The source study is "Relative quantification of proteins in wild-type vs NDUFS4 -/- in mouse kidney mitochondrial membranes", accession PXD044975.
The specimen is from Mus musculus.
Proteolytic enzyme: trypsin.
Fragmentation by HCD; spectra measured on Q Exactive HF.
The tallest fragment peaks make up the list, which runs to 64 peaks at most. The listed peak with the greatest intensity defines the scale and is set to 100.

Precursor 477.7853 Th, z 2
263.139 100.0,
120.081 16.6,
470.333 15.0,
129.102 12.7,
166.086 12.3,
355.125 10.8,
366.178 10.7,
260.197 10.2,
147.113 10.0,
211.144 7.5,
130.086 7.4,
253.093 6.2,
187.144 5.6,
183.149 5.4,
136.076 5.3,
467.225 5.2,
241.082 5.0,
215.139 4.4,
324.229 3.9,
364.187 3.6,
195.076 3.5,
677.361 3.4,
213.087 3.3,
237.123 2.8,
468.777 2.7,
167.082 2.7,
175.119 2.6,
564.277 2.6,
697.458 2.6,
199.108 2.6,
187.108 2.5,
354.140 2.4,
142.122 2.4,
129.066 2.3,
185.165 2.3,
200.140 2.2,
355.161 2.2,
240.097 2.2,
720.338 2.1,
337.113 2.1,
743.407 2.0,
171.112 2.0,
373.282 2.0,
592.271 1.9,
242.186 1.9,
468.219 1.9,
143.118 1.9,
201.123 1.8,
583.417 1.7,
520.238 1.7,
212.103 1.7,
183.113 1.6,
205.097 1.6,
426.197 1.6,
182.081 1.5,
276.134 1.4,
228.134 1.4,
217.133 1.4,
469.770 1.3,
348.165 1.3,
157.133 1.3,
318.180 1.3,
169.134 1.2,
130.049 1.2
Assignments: 147.113 [y_1], 260.197 [y_2], 373.282 [y_3], 470.333 [y_4], 583.417 [y_5], 697.458 [y_6], 129.102 [y_1-H2O], 130.086 [y_1-NH3], 242.186 [y_2-H2O], 240.097 [b_2-H2O], 241.082 [b_2-NH3], 354.140 [b_3-H2O], 355.125 [b_3-NH3], 467.225 [b_4-H2O], 564.277 [b_5-H2O], 677.361 [b_6-H2O], 468.777 [precursor-H2O^2+], 324.229 [internal LPI]
Sequence: QENLPILK - secure, 99%
PTMs: none
Chemical formula: C43H75N11O13
Monoisotopic mass: 953.5546 Da
Precursor error: +1.5 ppm
Share of listed intensity explained: 29%
Bond coverage: 6 of 7
Protein's organism: Mus musculus
Measured neutral mass: 953.556 Da